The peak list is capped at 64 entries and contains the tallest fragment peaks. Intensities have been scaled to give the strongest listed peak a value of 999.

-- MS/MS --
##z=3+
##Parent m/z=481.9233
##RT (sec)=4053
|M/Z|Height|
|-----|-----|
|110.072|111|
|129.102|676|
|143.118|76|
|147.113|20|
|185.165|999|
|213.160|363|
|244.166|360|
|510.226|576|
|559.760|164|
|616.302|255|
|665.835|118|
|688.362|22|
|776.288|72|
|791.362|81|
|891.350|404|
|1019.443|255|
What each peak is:
y1-H2O	129.102
y1	147.113
a2	185.165
b2	213.160
y2	244.166
y9++	510.226
y10++	559.760
y11++	616.302
y12++	665.835
y8	891.350
y9	1019.443
Proposed peptide: IVLVKGDDAC[Carbamidomethyl]EPK
Conf.: 0.99
Chemical formula: C62H106N16O21S
Mass error: +2.9 ppm
Matched intensity: 92%
Bonds covered: 7 of 12
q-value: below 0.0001
Protein match: Branched-chain amino acid ABC transporter, periplasmic amino acid-binding protein (BraC-like) (PP_4867, Q88DF8)
Order not shown by the fragments: G6-E11

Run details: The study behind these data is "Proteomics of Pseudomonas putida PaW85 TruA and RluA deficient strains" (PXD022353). The sample was sourced from Pseudomonas putida KT2440. The sample: strain: PaW85 (KT2440 isogenic); material: whole cells; genotype: rluA deletion; medium: M9 glucose + casamino acids; time: mid-log phase. Protease used: trypsin. The instrument used was LTQ Orbitrap XL.